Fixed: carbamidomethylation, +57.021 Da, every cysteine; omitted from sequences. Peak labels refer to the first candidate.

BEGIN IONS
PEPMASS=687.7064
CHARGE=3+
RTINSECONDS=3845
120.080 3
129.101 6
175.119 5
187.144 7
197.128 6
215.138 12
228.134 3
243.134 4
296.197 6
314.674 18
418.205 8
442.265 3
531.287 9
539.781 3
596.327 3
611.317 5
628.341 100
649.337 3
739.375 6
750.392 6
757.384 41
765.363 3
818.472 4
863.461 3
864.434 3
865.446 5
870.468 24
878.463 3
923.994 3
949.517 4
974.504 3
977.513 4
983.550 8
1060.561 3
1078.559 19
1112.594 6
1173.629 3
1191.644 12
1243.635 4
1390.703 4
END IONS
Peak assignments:
Imm-F: 120.080
y1: 175.119
a2: 187.144
b2-H2O: 197.128
b2: 215.138
internal VQ: 228.134
internal EL: 243.134
b3-H2O: 296.197
y5^2: 314.674
y3: 418.205
b4: 442.265
y4: 531.287
b9^2: 539.781
b10^2: 596.327
y5-NH3: 611.317
y5: 628.341
y6-H2O: 739.375
y6: 757.384
b7: 818.472
y14-H2O^2: 865.446
y7: 870.468
y15^2: 923.994
b8: 949.517
y16^2: 974.504
y8: 983.550
b9: 1078.559
y9: 1112.594
b10-H2O: 1173.629
b10: 1191.644
y10: 1243.635
y11: 1390.703
First choice: LTVQTKFMELLEPLNER - high
Modifications: none | Chemical formula: C92H153N23O28S | Calculated monoisotopic mass: 2060.0976 Da | Error: -0.1 ppm | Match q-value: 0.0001 | Protein match: Spectrin beta chain, non-erythrocytic 1 (SPTBN1, Q01082) | Measured neutral mass: 2060.097 Da

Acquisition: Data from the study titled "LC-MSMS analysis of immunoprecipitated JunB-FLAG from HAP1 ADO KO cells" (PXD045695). Taxon: Homo sapiens. Experimental condition: strain: HAP1; material: cells; genotype: ADO knockout, transfected with JUNB-FLAG plasmid; health: chronic myelogenous leukemia derived cell line; treatment: non-targeting control siRNA; dose: 25 nM siRNA; medium: IMDM; extract: JUNB-FLAG immunoprecipitation (Flag-Trap), Arg-C digest. Data were collected with HCD fragmentation on Orbitrap Eclipse.